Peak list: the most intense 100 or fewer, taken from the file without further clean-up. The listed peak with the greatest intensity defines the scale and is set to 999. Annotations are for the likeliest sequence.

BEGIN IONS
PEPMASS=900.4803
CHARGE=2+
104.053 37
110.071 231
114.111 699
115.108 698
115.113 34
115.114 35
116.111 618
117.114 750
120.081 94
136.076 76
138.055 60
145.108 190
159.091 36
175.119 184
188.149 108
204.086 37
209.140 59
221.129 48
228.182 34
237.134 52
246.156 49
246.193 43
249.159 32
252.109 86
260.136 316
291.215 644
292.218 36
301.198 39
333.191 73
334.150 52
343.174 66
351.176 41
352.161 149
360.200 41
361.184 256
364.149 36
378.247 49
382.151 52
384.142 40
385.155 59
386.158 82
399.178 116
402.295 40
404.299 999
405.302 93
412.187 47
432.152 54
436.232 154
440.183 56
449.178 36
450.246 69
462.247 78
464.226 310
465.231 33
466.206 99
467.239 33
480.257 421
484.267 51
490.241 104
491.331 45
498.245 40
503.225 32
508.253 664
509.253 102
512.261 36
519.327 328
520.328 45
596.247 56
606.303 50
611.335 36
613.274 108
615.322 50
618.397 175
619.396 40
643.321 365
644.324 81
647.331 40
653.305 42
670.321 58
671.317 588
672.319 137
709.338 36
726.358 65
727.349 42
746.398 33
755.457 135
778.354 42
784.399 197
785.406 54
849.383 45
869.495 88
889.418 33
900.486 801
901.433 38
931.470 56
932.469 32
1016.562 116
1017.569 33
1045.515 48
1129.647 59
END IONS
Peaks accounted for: 291.215 -> y1 +K[+144.1021]; 404.299 -> y2 +I; 519.327 -> y3 +D; 618.397 -> y4 +V; 755.457 -> y5 +H; 869.495 -> y6 +N; 1016.562 -> y7 +F; 1129.647 -> y8 +I; 260.136 -> b1 +[+144.1021]-D; 361.184 -> b2 +T; 508.253 -> b3 +F; 671.317 -> b4 +Y; 784.399 -> b5 +I; 931.470 -> b6 +F; 1045.515 -> b7 +N; 343.174 -> b2-H2O; 490.241 -> b3-H2O; 653.305 -> b4-H2O; 333.191 -> a2; 480.257 -> a3; 643.321 -> a4; 900.486 -> precursor++; 209.140 -> internal HV-CO; 237.134 -> internal HV; 252.109 -> internal NH; 351.176 -> internal NHV; 352.161 -> internal HVD; 399.178 -> internal FNH; 412.187 -> internal TFY; 466.206 -> internal NHVD; 498.245 -> internal FNHV; 512.261 -> internal IFNH; 110.071 -> imm(H); 120.081 -> imm(F); 136.076 -> imm(Y); 145.108 -> whole tag; 114.111 -> reporter ion; 115.108 -> reporter ion; 115.113 -> reporter ion; 115.114 -> reporter ion; 116.111 -> reporter ion; 117.114 -> reporter ion; 292.218 -> y1 isotope; 405.302 -> y2 isotope; 509.253 -> b3 isotope; 520.328 -> y3 isotope; 619.396 -> y4 isotope; 644.324 -> a4 isotope; 672.319 -> b4 isotope; 785.406 -> b5 isotope; 932.469 -> b6 isotope; 1017.569 -> y7 isotope
Possible identities:
  [+144.1021]-DTFYIFNHVDIK[+144.1021]: 0.99
PTMs: an iTRAQ 4-plex tag on the N-terminus and an iTRAQ 4-plex tag on K12
Monoisotopic mass: 1798.9498 Da
Intensity explained: 80%
Bond coverage: 11 of 11
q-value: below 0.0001
Protein: Transmembrane 9 superfamily member 2 (Tm9sf2, P58021)
Position in protein: 203-214
Taxon: Mus musculus
Precursor neutral mass: 1798.946 Da
Order not fixed by the main ion series: none

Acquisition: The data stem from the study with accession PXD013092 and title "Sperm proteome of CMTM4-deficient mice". The sample was taken from Mus musculus. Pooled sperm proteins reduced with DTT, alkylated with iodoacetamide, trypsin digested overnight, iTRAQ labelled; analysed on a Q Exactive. Conditions of this sample: material: sperm; itraq mix: Cmtm4 knockout and wild type. Protease used: trypsin. What were the spectra measured on? Q Exactive.